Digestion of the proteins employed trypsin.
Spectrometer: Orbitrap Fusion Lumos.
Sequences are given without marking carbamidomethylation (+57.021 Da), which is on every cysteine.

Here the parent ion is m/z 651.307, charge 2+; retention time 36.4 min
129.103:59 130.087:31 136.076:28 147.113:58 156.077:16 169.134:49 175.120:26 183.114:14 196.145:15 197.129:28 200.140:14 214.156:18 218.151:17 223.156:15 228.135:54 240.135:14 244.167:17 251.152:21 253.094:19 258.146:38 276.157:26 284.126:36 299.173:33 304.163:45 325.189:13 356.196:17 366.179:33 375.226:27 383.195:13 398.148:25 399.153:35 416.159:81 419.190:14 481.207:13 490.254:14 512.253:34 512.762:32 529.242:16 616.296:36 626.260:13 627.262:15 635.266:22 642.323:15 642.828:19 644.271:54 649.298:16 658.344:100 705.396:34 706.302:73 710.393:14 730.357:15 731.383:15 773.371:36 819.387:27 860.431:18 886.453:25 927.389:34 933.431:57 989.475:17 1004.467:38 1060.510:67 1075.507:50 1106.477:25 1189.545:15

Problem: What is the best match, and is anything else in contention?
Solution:
1. YDHLDPADVEK [high]

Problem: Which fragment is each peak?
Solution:
mz,ion
129.10,y1-H2O
130.09,y1-NH3
136.08,immonium Y
147.11,y1
258.15,y2-H2O
276.16,y2
284.13,int. DPA
366.18,int. DHL
375.23,y3
383.20,int. PADV
398.15,b3-H2O
399.15,int. DPAD
416.16,b3
481.21,int. DHLD
490.25,y4
529.24,b4
626.26,b5-H2O
644.27,b5
658.34,y6
773.37,y7
886.45,y8
927.39,b8
Probable second peptide in the scan: INAANIATDDER (2+, m/z 651.82): y1 175.12, b2 228.14, b3 299.17, y2 304.16, y3 419.19, y5 635.27, y6 706.30, y7 819.39, y8 933.43, y9 1004.47, y10 1075.51, y11 1189.55